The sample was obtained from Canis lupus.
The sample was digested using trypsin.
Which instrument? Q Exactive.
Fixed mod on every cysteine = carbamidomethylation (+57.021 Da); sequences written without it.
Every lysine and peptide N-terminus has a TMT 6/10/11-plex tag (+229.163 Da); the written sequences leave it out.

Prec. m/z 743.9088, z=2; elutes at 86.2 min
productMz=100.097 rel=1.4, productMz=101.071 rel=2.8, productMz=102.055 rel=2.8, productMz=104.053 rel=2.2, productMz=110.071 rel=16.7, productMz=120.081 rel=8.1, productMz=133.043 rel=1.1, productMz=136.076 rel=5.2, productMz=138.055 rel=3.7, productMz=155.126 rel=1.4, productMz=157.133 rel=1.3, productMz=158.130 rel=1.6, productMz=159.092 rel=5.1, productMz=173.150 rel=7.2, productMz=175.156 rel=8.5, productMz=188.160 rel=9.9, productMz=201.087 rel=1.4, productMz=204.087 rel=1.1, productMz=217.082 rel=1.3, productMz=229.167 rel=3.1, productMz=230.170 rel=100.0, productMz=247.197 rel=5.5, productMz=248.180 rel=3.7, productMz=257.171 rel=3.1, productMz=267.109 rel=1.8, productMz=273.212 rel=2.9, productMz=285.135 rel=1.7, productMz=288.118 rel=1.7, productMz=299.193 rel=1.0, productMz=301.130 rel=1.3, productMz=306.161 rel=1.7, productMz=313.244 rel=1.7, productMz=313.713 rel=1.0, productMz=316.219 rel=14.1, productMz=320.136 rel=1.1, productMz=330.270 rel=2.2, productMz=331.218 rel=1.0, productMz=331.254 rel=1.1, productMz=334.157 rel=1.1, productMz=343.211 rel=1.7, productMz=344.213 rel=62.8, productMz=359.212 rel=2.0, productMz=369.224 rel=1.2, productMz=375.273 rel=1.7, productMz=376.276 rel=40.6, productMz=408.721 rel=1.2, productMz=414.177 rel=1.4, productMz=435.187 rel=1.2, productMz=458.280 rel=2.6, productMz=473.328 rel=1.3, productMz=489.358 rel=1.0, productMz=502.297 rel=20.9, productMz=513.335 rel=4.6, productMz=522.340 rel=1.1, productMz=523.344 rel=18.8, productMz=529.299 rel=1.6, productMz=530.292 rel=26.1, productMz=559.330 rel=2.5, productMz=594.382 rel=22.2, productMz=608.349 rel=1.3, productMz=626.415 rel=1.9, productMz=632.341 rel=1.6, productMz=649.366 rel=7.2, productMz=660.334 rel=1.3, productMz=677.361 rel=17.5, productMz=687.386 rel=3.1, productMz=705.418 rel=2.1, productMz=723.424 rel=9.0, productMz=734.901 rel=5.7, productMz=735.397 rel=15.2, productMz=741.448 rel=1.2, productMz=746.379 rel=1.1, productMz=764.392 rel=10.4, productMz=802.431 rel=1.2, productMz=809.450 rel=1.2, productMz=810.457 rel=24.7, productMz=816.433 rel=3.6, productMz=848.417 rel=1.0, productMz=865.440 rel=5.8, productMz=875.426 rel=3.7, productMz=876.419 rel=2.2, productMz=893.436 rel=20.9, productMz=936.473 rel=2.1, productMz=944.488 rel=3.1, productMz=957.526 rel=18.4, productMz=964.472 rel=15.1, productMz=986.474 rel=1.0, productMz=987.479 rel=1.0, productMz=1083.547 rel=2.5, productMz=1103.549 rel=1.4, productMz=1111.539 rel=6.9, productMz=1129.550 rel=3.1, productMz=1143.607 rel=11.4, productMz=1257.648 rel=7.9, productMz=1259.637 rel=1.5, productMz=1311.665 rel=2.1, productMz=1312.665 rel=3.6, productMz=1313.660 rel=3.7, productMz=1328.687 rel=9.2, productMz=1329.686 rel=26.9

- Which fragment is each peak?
  376.28 → y1
523.34 → y2
594.38 → y3
723.42 → y4
810.46 → y5
957.53 → y6
1143.61 → y7
344.21 → b1
530.29 → b2
677.36 → b3
764.39 → b4
893.44 → b5
964.47 → b6
1111.54 → b7
705.42 → y4-H2O
660.33 → b3-NH3
746.38 → b4-H2O
875.43 → b5-H2O
316.22 → a1
502.30 → a2
649.37 → a3
865.44 → a5
936.47 → a6
1083.55 → a7
734.90 → parent-H2O(2+)
735.40 → parent-NH3(2+)
201.09 → internal EA
217.08 → internal SE
288.12 → internal SEA
306.16 → internal WF-CO
334.16 → internal WF
435.19 → internal FSEA
102.06 → imm E
120.08 → imm F
159.09 → imm W
230.17 → whole tag

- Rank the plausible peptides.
  NWFSEAFK (very strong)

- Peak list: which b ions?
  b1, b2, b3, b4, b5, b6 and b7.

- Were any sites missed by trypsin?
  None.

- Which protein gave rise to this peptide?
  Apolipoprotein C-I (APOC1, P56595), residues 70 to 77.

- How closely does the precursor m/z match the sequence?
  We calculate m/z 743.9084, so the error is +0.6 ppm.